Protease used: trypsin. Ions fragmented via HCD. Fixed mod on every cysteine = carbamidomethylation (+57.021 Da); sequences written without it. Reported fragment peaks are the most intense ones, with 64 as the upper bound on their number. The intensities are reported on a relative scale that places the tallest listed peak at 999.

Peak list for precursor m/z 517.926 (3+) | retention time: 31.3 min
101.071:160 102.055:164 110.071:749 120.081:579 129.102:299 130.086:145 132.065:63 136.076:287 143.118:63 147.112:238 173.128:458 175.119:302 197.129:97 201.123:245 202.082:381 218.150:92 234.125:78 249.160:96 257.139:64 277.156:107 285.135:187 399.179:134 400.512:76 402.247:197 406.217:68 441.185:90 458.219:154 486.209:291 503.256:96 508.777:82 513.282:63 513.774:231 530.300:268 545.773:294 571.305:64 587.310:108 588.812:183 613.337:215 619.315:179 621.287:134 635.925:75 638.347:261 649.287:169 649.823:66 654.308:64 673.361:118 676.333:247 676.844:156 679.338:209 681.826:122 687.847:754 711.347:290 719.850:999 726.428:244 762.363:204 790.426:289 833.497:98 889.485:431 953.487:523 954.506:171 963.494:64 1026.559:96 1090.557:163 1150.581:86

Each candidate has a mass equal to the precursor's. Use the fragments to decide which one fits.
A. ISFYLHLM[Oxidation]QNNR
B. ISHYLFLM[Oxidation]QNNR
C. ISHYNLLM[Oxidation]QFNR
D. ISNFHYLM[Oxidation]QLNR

Option D: ISNFHYLM[Oxidation]QLNR.

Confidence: 0.99
Peak annotations: 175.119 [y1], 402.247 [y3], 530.300 [y4], 790.426 [y6], 953.487 [y7], 1090.557 [y8], 545.773 [y8^2], 619.315 [y9^2], 676.333 [y10^2], 719.850 [y11^2], 201.123 [b2], 762.363 [b6], 513.282 [y4-NH3], 257.139 [y4-NH3^2], 726.428 [y6-CH4SO], 889.485 [y7-CH4SO], 587.310 [y9-CH4SO^2], 687.847 [y11-CH4SO^2], 711.347 [y11-NH3^2], 173.128 [a2], 202.082 [int SN], 249.160 [int YL-CO], 277.156 [int YL], 285.135 [int FH], 399.179 [int NFH], 486.209 [int SNFH], 101.071 [imm Q], 110.071 [imm H], 120.081 [imm F], 136.076 [imm Y]